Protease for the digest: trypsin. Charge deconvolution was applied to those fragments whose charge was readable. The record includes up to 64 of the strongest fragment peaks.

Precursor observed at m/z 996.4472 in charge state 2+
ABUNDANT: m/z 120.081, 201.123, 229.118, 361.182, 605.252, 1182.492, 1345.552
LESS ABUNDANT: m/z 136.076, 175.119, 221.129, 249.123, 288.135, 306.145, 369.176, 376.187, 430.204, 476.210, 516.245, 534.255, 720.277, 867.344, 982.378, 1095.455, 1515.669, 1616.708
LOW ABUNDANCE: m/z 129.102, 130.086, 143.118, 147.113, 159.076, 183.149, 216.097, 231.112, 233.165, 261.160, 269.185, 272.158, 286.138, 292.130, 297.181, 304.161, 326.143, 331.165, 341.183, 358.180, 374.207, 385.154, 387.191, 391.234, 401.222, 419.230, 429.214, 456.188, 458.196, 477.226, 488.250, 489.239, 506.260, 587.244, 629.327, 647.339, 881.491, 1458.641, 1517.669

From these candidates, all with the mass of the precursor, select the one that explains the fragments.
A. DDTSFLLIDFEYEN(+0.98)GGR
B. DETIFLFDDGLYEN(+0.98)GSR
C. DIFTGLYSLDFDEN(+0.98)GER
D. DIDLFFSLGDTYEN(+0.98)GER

It's C: DIFTGLYSLDFDEN(+0.98)GER.

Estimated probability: 99%
What each peak is: 175.119: y_1+; 304.161: y_2+; 361.182: y_3+; 476.210: y_4+; 605.252: y_5+; 720.277: y_6+; 867.344: y_7+; 982.378: y_8+; 1095.455: y_9+; 1182.492: y_10+; 1345.552: y_11+; 1458.641: y_12+; 1515.669: y_13+; 1616.708: y_14+; 229.118: b_2+; 376.187: b_3+; 534.255: b_5+; 647.339: b_6+; 458.196: y_4-H2O+; 587.244: y_5-H2O+; 358.180: b_3-H2O+; 516.245: b_5-H2O+; 629.327: b_6-H2O+; 201.123: a_2+; 506.260: a_5+; 159.076: int. TG; 221.129: int. FT-CO; 231.112: int. FT-H2O; 233.165: int. IF-CO; 249.123: int. FT; 261.160: int. IF; 272.158: int. TGL; 288.135: int. FTG-H2O; 306.145: int. FTG; 419.230: int. IFTG; 120.081: immonium F; 136.076: immonium Y